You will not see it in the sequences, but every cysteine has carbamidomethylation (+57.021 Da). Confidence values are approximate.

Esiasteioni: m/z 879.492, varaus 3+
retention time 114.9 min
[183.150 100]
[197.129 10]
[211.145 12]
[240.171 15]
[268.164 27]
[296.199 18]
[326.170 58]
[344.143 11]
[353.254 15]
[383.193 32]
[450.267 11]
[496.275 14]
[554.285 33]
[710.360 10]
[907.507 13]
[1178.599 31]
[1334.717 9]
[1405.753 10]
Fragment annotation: {"1334.717": "y12", "1405.753": "y13 +A", "907.507": "y17++", "268.164": "b3 +IGP", "496.275": "b5 +ID", "240.171": "a3", "296.199": "int(VPV)", "326.170": "int(PID)", "344.143": "int(DLD)", "383.193": "int(GPID)", "554.285": "int(PIDLD)"}
Top hit: IGPIDLDVPVVLAPMAGITNTAFRR
Chance of being right: 0.60

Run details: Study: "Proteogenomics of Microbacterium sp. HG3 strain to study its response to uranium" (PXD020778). Species of origin: Microbacterium sp. Conditions of this sample: strain: HG3. The proteins had been digested by trypsin. Acquisition was done on Q Exactive HF.